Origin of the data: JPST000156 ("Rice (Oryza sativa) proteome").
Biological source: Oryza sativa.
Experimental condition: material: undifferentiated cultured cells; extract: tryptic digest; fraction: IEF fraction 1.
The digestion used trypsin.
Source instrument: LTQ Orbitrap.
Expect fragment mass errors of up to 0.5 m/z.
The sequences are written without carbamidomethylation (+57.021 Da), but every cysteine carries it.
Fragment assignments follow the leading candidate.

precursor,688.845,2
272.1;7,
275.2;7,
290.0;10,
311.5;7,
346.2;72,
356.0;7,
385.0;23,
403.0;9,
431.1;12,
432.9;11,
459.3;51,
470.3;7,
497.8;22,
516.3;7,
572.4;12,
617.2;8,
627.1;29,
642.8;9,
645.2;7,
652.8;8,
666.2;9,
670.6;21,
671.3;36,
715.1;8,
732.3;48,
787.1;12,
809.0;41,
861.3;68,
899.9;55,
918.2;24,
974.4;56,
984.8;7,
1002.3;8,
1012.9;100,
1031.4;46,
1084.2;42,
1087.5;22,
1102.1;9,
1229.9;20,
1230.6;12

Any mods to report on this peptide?
No modifications to list.

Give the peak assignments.
y2+ +QK	275.2
y3+ +A	346.2
y4+ +L	459.3
y5+ +L	572.4
y6+ +C	732.3
y7+ +E	861.3
y7++	431.1
y8+ +L	974.4
y9+ +I	1087.5
b2+ +EC	290.0
b3+ +I	403.0
b4+ +L	516.3
b5+ +E	645.2
b7+ +CL	918.2
b8+ +L	1031.4
b10+ +AQ	1230.6
y6-NH3+	715.1
b2-H2O+	272.1
b3-H2O+	385.0
b5-H2O+	627.1
b6-H2O+	787.1
a5+	617.2

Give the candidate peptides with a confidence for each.
- ECILECLLAQK (0.99)

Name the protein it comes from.
Os03g0279900 protein (LOC_Os03g17170, Q10N73), residues 65 to 75.

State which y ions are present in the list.
y2, y3, y4, y5, y6, y7, y8 and y9.

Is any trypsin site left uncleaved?
Count: 0.

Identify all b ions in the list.
b2, b3, b4, b5, b7, b8 and b10.